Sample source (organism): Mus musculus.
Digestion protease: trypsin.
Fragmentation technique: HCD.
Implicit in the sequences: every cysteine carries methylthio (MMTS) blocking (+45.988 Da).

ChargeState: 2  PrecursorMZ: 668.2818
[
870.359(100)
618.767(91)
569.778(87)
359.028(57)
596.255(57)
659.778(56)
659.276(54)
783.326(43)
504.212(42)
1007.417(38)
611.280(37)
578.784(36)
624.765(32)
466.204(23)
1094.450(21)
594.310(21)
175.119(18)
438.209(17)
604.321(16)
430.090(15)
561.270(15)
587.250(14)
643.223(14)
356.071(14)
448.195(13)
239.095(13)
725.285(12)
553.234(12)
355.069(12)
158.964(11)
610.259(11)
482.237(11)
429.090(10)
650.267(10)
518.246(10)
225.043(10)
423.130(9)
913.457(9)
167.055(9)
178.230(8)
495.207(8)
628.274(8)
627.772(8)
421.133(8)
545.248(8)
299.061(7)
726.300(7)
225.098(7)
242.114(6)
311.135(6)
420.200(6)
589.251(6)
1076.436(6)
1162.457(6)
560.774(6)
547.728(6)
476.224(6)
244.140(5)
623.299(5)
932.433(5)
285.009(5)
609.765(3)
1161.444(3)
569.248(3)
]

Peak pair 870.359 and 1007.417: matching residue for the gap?
Difference 137.058, in line with histidine (H) (residue mass 137.059).

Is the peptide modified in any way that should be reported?
Negative.

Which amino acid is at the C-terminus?
R, that is, arginine.

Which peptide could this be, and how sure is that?
SGPSHSGDESGYR, 99%

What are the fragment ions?
870.359: y8 | 596.255: y11++ | 659.778: prec-H2O++ M+1 | 659.276: prec-H2O++ | 783.326: y7 | 504.212: y9++ | 1007.417: y9 | 611.280: y5 | 624.765: y12++ | 466.204: b5 | 1094.450: y10 | 175.119: y1 | 438.209: a5 | 587.250: y11-H2O++ | 448.195: b5-H2O | 725.285: b8 | 553.234: b6 | 610.259: b7 | 482.237: y4 | 495.207: y9-H2O++ | 726.300: y6 | 225.098: internal SH | 242.114: b3 | 311.135: b4-H2O | 1076.436: y10-H2O | 547.728: y10++ | 1161.444: b12

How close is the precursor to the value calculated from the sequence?
The m/z should be 668.2816 in theory, so the error is +0.2 ppm.

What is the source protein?
Periphilin-1 (Pphln1, Q8K2H1), residues 87 to 99.